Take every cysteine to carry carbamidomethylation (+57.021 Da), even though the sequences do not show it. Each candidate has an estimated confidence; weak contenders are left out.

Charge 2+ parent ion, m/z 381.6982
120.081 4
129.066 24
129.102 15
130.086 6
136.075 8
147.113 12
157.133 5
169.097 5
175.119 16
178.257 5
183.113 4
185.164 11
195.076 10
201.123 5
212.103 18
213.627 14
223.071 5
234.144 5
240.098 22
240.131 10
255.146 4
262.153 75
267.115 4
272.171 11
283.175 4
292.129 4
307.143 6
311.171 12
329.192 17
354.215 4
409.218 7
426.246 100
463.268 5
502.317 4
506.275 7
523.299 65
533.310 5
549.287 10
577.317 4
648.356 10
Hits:
* [Gln->pyro-Glu]-QQPPGPR, 99%
Mods: cyclisation to pyroglutamate on the N-terminus; Formula: C33H51N11O10; Calculated mass: 761.3820 Da; Intensity explained: 64%; Observed mass: 761.382 Da
Peak assignments: y1 at 175.119; y2 at 272.171; y3 at 329.192; y4 at 426.246; y4++ at 213.627; y5 at 523.299; y5++ at 262.153; b2 at 240.098; y2-NH3 at 255.146; y4-NH3 at 409.218; y5-NH3 at 506.275; b2-NH3 at 223.071; a2 at 212.103

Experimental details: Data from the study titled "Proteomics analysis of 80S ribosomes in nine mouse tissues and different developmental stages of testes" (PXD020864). The sample was prepared from Mus musculus. Recorded for this sample: material: testis; time: 4 weeks postnatal; extract: 80S ribosome (monosome) proteins. Digested with trypsin. Peptides were fragmented with HCD and the spectra were recorded on Orbitrap Fusion Lumos.